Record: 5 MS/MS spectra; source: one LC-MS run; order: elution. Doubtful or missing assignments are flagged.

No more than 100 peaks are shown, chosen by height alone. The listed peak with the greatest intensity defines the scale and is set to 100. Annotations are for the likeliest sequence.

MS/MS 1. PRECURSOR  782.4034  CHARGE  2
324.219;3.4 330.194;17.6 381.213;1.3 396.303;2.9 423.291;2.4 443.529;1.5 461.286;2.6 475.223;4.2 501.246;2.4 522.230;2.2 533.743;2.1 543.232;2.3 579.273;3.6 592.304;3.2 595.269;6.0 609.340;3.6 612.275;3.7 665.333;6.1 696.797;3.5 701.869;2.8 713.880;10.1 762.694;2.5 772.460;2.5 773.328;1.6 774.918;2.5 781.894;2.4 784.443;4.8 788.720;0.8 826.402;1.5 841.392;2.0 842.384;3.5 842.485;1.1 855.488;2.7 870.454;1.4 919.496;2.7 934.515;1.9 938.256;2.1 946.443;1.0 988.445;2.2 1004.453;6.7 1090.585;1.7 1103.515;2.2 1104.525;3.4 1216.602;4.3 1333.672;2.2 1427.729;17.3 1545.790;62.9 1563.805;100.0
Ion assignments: {"475.223": "y5", "612.275": "y6", "841.392": "y8", "1004.453": "y9", "1103.515": "y10", "1216.602": "y11", "713.880": "y13++", "461.286": "b4", "595.269": "y6-NH3", "330.194": "b3-H2O", "934.515": "b8-H2O", "1563.805": "precursor"}
Interpretation: HPLLVYTQHGAGDR (high, 99%)

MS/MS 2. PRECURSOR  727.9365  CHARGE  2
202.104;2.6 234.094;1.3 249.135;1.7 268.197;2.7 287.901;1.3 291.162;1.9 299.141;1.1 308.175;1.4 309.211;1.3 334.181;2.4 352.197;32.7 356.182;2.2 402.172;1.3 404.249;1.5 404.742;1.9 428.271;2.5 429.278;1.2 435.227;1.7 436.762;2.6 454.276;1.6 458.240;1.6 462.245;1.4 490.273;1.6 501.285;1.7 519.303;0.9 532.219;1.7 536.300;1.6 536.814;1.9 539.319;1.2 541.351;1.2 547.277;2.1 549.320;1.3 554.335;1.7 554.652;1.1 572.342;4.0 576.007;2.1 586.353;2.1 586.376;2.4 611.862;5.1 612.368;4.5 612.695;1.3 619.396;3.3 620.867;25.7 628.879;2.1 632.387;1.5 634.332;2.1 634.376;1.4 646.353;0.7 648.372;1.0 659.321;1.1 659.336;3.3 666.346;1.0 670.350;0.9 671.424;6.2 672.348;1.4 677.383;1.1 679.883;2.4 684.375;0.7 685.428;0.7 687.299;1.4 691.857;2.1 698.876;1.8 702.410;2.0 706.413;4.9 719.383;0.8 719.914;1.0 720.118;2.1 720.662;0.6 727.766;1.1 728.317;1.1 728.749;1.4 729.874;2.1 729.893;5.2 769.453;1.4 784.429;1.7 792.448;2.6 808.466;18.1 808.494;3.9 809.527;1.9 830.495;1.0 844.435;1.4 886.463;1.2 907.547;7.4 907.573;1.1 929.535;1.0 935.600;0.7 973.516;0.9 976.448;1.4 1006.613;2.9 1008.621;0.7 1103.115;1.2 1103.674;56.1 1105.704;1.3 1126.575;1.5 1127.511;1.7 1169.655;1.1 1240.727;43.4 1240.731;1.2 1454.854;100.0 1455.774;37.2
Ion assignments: {"671.424": "y7", "404.742": "y8++", "907.547": "y9", "454.276": "y9++", "1006.613": "y10", "1103.674": "y11", "1240.727": "y12", "620.867": "y12++", "352.197": "b3", "1454.854": "precursor", "490.273": "internal PVVHG"}
Interpretation: TLHPVVHGGLLGVR (fairly high, 90%)
Probable co-eluting peptide: VADVHHLLPASGLK/2 at m/z 728.92, with y4 404.249, y6 572.342, b6 659.321, y7 685.428

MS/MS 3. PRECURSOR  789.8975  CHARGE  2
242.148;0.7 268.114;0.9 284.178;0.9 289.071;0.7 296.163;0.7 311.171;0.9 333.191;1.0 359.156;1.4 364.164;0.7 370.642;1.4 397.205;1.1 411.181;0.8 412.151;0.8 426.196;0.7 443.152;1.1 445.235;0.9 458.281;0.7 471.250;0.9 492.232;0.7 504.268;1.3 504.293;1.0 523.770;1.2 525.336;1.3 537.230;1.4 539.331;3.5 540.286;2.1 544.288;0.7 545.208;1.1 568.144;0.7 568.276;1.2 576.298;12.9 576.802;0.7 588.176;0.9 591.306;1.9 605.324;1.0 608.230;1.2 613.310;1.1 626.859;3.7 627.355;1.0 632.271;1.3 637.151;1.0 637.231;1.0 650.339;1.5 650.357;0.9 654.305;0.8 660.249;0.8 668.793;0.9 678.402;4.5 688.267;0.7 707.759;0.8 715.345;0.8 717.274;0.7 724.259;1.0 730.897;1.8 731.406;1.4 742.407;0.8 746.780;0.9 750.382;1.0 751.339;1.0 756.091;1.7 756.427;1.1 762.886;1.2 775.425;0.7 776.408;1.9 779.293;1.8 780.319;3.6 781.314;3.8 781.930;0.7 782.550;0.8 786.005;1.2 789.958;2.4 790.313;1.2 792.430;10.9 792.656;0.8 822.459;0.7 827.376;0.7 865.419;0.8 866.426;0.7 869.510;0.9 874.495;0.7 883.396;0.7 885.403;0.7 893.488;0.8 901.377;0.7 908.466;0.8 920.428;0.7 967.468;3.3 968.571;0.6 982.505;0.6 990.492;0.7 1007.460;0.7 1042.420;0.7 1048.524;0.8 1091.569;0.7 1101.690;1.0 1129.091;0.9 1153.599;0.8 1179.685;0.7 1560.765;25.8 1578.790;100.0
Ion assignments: {"678.402": "y5", "908.466": "y7", "504.268": "y8++", "576.298": "y10++", "242.148": "b2", "901.377": "b9", "775.425": "y6-H2O", "776.408": "y6-NH3", "990.492": "y8-NH3", "523.770": "y9-H2O++", "296.163": "b3-NH3", "411.181": "b4-NH3", "654.305": "b7-NH3", "883.396": "b9-H2O", "1578.790": "precursor", "576.802": "y10++ 13C"}
Interpretation: QIADSGVDDSIFRR (low, 60%)

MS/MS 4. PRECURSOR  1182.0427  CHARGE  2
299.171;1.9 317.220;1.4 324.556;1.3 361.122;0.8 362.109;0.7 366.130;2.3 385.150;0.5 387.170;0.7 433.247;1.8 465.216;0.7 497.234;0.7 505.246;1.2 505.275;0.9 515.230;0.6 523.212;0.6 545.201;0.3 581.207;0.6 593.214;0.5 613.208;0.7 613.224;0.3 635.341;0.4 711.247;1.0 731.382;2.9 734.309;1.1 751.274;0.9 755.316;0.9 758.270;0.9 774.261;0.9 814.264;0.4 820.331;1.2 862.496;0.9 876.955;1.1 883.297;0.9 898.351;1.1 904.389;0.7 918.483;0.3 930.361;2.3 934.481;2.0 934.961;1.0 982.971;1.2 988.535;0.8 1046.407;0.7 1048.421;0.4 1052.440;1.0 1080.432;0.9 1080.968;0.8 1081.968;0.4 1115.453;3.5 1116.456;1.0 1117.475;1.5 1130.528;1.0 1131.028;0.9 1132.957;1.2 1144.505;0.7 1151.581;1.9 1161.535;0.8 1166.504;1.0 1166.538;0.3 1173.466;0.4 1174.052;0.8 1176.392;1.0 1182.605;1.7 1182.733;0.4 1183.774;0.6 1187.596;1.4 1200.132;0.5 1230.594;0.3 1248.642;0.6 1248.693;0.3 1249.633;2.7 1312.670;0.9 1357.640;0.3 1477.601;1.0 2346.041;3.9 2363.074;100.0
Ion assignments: {"317.220": "y3", "731.382": "y6", "988.535": "y9", "1151.581": "y10", "1248.642": "y11", "876.955": "y16++", "366.130": "b3", "774.261": "b6", "930.361": "b8", "1115.453": "b10", "593.214": "b5-H2O", "814.264": "b7-NH3", "2363.074": "precursor", "1116.456": "b10 13C"}
Interpretation: SYDMNYGVNAPYASVNYHIGK (fairly high, 90%)

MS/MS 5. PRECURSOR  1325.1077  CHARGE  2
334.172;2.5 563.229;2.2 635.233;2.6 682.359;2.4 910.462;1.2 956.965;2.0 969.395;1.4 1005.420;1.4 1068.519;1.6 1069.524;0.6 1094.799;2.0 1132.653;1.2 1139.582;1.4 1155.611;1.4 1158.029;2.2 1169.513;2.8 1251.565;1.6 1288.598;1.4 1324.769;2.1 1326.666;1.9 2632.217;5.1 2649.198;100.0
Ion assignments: {"682.359": "y6", "1068.519": "y10", "1251.565": "y24++", "969.395": "b9", "635.233": "b6-NH3", "2649.198": "precursor", "1069.524": "y10 13C"}
Interpretation: FNGFGETDTAQVQDAPMASMYGLAK (low, 60%)

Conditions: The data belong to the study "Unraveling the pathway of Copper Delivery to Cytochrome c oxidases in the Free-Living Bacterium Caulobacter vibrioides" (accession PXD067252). Sampled organism(s): Caulobacter vibrioides NA1000. Sample conditions: strain: NA1000; material: whole cells. Protease for the digest: trypsin. The instrument was timsTOF Pro.